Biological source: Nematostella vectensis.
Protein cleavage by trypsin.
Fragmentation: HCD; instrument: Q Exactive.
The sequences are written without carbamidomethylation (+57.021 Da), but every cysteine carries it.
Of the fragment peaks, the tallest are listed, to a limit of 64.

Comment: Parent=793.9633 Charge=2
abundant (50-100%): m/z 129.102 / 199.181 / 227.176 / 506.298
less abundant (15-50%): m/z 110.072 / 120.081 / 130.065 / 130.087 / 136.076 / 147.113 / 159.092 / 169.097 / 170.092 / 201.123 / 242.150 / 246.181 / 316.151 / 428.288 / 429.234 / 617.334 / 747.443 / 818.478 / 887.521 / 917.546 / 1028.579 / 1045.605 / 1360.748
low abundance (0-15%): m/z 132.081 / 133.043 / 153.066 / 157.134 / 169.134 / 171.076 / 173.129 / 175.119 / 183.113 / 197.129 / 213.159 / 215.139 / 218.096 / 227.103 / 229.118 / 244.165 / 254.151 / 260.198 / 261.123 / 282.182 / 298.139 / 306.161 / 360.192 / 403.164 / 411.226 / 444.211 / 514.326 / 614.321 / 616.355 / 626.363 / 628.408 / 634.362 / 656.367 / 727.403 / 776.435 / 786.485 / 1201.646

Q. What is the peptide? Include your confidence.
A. ILSDIQVALQPYVK
Certainty: almost certain

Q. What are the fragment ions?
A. y1-H2O (129.10) | y1-NH3 (130.09) | immonium Y (136.08) | y1 (147.11) | LS-CO internal (173.13) | LS-H2O internal (183.11) | a2 (199.18) | LS internal (201.12) | b2 (227.18) | DI internal (229.12) | IQ internal (242.15) | y2 (246.18) | PY internal (261.12) | LSD-H2O internal (298.14) | LSD internal (316.15) | PYV internal (360.19) | b4-H2O (411.23) | b4 (429.23) | SDIQ internal (444.21) | y4 (506.30) | y5-NH3 (617.33) | y5 (634.36) | y6 (747.44) | y7 (818.48) | y8 (917.55) | y9-NH3 (1028.58) | y9 (1045.61) | y12 (1360.75)

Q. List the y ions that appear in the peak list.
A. y1, y2, y4, y5, y6, y7, y8, y9 and y12.

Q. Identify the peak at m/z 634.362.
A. At m/z 634.362 the ion is y5, which denotes the last 5 residues (QPYVK), charge 1+.

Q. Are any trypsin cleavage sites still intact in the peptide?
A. No, none.

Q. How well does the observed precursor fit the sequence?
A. Using the theoretical m/z of 793.9612, one obtains an error of +2.6 ppm.